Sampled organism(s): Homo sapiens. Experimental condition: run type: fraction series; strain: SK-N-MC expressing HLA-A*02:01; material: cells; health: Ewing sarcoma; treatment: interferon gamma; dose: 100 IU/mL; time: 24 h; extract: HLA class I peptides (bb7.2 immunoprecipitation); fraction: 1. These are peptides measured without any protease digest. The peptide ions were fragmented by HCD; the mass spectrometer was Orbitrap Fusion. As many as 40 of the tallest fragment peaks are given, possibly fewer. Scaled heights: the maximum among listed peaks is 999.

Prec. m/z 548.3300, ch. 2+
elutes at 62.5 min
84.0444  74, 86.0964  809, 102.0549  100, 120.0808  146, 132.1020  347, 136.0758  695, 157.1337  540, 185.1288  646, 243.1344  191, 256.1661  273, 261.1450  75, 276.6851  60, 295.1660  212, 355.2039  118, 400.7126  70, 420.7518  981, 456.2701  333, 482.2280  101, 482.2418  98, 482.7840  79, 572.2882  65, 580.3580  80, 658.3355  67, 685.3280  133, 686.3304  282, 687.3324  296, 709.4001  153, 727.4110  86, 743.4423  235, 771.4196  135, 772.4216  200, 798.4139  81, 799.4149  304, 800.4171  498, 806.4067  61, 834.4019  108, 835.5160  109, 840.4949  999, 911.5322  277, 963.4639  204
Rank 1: ALAPGVRAVEL, 99%
Mass error: +0.6 ppm | Intensity explained: 60% | Backbone bonds with an ion: 5 of 10 | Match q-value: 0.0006 | Taxon: Homo sapiens | Precursor neutral mass: 1094.645 Da | Stretches of unproven order: A1-L2, G5-V9
Peaks accounted for: y8+ 840.4949, y8++ 420.7518, Imm-L/I 86.0964, b2+ 185.1288, a2+ 157.1337, y1+ 132.1020, y9++ 456.2701, y9+ 911.5322, b3+ 256.1661, y7+ 743.4423, y2-H2O+ 243.1344, b9+ 835.5160, Imm-E 102.0549, PGVRAV internal 580.3580, b10++ 482.7840, y2+ 261.1450, Imm-E-H2O 84.0444